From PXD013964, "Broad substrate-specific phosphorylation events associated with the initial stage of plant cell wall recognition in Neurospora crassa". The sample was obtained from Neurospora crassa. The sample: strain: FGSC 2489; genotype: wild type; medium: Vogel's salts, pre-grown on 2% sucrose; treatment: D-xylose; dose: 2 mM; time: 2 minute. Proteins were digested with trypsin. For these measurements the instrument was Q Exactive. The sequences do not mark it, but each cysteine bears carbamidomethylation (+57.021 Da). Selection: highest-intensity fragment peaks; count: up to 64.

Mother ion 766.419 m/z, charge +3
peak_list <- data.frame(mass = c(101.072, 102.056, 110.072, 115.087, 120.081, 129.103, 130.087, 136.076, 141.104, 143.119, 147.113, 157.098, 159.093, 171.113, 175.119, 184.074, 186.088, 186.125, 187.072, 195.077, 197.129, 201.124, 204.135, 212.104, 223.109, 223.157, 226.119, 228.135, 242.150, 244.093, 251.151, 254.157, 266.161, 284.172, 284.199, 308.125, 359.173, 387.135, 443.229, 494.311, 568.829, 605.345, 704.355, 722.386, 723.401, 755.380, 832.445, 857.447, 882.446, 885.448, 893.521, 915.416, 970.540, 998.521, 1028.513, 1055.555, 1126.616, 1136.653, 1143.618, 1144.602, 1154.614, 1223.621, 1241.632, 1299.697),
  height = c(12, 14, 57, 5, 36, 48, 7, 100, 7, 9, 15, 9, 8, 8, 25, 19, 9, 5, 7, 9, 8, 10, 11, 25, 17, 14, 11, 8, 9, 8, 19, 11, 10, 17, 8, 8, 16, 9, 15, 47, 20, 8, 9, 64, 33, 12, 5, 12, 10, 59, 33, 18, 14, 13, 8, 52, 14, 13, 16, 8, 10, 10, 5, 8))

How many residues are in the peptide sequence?
Number of residues: 20.

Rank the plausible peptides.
{"RPEPLEYIGVSYGLTQPLHK": "probable"}

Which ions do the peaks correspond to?
136.076 imm Y
722.386 b6
885.448 b7
110.072 imm H
1055.555 b9
129.103 y1-H2O
494.311 y4
723.401 y6
893.521 y8
251.151 int. LH
284.172 y2
1143.618 y10
443.229 b7++
147.113 y1
102.056 imm E
970.540 a8
223.157 int. LH-CO
998.521 b8
857.447 a7
101.072 imm Q
254.157 b2
226.119 int. QP
1223.621 b11-H2O
266.161 y2-H2O
1154.614 b10
143.119 int. IG-CO
157.098 int. GV
605.345 y5-NH3
171.113 int. IG
308.125 int. SYG
1299.697 y12
130.087 y1-NH3
1241.632 b11

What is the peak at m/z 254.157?
The peak at m/z 254.157 belongs to b2, i.e. the first 2 residues (RP), charge 1+.

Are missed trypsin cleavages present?
No missed sites.

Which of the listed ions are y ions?
y1, y2, y4, y6, y8, y10 and y12.